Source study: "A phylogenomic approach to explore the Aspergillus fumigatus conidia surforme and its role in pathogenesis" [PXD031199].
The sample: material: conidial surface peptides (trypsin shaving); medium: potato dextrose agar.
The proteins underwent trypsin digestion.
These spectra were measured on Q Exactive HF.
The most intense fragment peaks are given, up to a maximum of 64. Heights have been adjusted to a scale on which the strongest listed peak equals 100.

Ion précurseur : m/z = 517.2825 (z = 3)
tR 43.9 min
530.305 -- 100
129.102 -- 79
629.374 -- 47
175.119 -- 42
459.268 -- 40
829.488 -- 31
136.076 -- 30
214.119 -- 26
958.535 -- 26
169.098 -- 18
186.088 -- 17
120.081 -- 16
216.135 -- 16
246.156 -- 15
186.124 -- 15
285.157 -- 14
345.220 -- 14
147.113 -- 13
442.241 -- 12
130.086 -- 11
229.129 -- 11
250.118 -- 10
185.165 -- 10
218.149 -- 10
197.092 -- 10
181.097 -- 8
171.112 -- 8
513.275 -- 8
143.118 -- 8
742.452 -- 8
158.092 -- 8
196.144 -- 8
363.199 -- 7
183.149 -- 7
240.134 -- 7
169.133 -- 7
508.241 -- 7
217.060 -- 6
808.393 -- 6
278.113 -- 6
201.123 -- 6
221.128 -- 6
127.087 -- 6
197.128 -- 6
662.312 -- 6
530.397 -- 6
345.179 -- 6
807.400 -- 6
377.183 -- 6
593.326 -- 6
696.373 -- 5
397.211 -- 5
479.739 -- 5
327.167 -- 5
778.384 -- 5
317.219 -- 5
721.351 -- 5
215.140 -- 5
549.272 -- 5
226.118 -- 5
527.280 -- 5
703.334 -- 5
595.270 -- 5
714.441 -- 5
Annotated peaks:
mz,ion
175.12,y1 +R
246.16,y2 +A
459.27,y4 +NV
530.31,y5 +A
629.37,y6 +V
742.45,y7 +L
829.49,y8 +S
958.54,y9 +E
214.12,b2 +VN
377.18,b3 +Y
721.35,b6 +SKE
158.09,y1-NH3
229.13,y2-NH3
442.24,y4-NH3
513.28,y5-NH3
197.09,b2-NH3
703.33,b6-H2O
186.12,a2
143.12,int VA-CO
171.11,int VA
186.09,int AN
201.12,int SL
216.14,int SK
250.12,int NY-CO
278.11,int NY
285.16,int VAN
327.17,int SKE-H2O
345.18,int SKE
508.24,int YSKE
136.08,Y immonium
Suggested sequence: VNYSKESLVANVAR
Estimated probability: 99%
Mods: none
Chemical formula: C67H112N20O22
Calculated mass: 1548.8260 Da
Precursor error: -0.2 ppm
Explained intensity: 63%
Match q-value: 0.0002
Precursor neutral mass: 1548.826 Da
Order not shown by the fragments: V1-N2, S4-K5, N11-V12